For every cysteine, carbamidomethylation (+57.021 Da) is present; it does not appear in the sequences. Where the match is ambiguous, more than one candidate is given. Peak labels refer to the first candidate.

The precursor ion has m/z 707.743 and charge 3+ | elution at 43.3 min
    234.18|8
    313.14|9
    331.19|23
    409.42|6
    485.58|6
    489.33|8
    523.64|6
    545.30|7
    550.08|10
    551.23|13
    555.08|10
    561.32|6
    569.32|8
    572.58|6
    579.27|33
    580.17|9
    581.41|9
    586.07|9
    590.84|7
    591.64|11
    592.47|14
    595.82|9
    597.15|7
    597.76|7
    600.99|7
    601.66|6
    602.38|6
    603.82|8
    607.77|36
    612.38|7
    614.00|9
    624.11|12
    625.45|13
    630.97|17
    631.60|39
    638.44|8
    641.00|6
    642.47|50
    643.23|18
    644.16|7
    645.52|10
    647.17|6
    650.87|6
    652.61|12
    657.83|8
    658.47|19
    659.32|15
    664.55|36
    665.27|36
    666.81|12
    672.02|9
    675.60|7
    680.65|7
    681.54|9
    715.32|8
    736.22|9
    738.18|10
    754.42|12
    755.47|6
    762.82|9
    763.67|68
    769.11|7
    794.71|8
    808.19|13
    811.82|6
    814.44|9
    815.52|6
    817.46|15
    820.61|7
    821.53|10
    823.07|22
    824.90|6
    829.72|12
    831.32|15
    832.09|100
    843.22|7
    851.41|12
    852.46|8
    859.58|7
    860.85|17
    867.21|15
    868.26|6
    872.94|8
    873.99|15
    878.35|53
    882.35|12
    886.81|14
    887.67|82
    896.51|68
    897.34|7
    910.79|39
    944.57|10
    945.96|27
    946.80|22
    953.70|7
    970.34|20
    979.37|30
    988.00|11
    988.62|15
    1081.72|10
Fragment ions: 234.18 [y2]; 331.19 [y3]; 489.33 [y5]; 602.38 [y6]; 715.32 [y7]; 814.44 [y8]; 550.08 [y10^2+]; 614.00 [y12^2+]; 642.47 [y13^2+]; 867.21 [y17^2+]; 910.79 [y18^2+]; 607.77 [y18^3+]; 945.96 [y19^2+]; 597.15 [b6]; 860.85 [b17^2+]; 896.51 [b18^2+]; 944.57 [b19^2+]; 313.14 [y3-18]; 579.27 [b6-18]; 878.35 [b9-17]; 645.52 [b13-18^2+]; 580.17 [b6-18 isotope]
ID: ETASAHLKGGAKRVIISAPSK
Reliability: firm
Modified residues: none
Elemental formula: C92H161N29O28
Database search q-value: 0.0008
Neutral mass: 2120.207 Da
Specificity: one end was not made by the enzyme
Stretches of unproven order: E1-T2, A5-H6, L7-K8, G10-A11, K12-R13, S20-K21

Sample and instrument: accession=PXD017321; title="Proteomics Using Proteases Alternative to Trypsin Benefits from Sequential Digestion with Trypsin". Taxonomy: Schizosaccharomyces pombe OY26. Recorded for this sample: strain: oy26; material: whole cell lysate; extract: in-gel digest with AspN. Digestion enzyme: Asp-N. Acquisition details: instrument LTQ Orbitrap Elite, fragmentation CID. Expect fragment mass errors of up to 0.5 m/z.